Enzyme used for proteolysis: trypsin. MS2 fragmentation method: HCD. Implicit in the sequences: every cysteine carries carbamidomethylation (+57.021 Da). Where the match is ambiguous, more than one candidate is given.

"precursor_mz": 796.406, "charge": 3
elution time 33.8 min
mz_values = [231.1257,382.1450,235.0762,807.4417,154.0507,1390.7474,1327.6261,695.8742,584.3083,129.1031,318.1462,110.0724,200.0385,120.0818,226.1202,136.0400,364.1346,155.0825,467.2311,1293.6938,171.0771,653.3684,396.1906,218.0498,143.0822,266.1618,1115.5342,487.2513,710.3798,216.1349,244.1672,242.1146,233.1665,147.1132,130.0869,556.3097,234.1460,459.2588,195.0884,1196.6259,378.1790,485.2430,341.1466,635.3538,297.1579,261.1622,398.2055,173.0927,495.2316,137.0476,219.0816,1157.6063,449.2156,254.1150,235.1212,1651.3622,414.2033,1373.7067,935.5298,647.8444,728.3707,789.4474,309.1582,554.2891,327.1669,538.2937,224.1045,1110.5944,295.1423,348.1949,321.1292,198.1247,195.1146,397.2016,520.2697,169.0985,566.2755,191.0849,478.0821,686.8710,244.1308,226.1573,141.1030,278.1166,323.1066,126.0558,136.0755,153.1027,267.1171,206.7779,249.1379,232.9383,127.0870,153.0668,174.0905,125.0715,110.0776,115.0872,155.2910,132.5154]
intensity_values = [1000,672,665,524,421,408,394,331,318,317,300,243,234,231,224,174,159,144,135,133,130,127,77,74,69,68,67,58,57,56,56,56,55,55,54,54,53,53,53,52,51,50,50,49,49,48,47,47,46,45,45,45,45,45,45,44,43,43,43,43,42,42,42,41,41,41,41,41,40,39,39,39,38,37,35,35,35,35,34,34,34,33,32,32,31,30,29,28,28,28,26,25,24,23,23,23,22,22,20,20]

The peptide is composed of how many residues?
Residues: 24.

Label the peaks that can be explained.
y1 +K = 147.1132, y2 +S = 234.1460, y4 +PQ = 459.2588, y5 +P = 556.3097, y6 +P = 653.3684, y7 +G = 710.3798, y8 +P = 807.4417, y9 +K = 935.5298, y12 +SSS = 1196.6259, y13 +P = 1293.6938, y14 +P = 1390.7474, y14²⁺ = 695.8742, b2 +SM(ox) = 235.0762, b3 +F = 382.1450, b4 +L = 495.2316, y1-H2O = 129.1031, y1-NH3 = 130.0869, y2-H2O = 216.1349, y3-NH3²⁺ = 173.0927, y5-H2O = 538.2937, y6-H2O = 635.3538, y14-NH3 = 1373.7067, y14-H2O²⁺ = 686.8710, b2-CH4SO = 171.0771, b3-CH4SO = 318.1462, b3-H2O = 364.1346, TAA-H2O internal = 226.1202, TAA internal = 244.1308, FLS internal = 348.1949, PSSSK internal = 487.2513, PPSSSK internal = 584.3083, immonium F = 120.0818

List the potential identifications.
1. SM(ox)FLSTAATAPPSSSKPGPPPQSK (confidence 99%)

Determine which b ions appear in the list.
b2, b3 and b4.

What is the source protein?
Serine/threonine-protein kinase PAK 6 (PAK6, Q9NQU5), residues 263 to 286.

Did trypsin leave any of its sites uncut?
Zero.

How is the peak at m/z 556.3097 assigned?
It is y5 at m/z 556.3097: the last 5 residues (PPQSK), charge 1+.